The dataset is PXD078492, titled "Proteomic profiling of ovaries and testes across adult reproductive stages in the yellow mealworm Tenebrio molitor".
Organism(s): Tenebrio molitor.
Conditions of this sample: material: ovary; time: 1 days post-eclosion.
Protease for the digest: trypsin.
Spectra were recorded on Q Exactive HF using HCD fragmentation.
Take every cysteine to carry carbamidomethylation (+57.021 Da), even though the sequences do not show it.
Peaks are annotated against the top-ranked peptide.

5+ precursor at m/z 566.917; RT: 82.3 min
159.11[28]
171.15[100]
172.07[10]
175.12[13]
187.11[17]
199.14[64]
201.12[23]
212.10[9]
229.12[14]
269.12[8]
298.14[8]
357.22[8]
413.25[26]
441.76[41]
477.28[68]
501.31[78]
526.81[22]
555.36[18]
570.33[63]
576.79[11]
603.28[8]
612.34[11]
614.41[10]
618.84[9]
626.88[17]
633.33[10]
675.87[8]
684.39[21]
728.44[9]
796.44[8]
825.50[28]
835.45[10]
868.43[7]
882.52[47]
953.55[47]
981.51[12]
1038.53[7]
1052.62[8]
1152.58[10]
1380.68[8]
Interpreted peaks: y1 at 175.12, y4 at 501.31, y6 at 728.44, y7 at 825.50, y7(2+) at 413.25, y8 at 882.52, y8(2+) at 441.76, y9 at 953.55, y9(2+) at 477.28, y10 at 1052.62, y10(2+) at 526.81, y11(2+) at 570.33, y12(2+) at 626.88, y13(2+) at 684.39, b2 at 199.14, b5 at 555.36, b13(2+) at 618.84, a2 at 171.15, internal-SV-28 at 159.11, internal-GN at 172.07, internal-SV at 187.11, internal-IS at 201.12, internal-PN at 212.10, internal-LD at 229.12, internal-GPN at 269.12, internal-ISR at 357.22
Best match: VVISRPTGPSGQGNLDISVAGPNIPTKR - 99%
Formula: C122H208N38O39
Monoisotopic mass: 2829.5461 Da
Intensity explained: 86%
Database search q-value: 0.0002
Order not shown by the fragments: I3-R5, P6-G13, N14-L15, N23-I24, P25-K27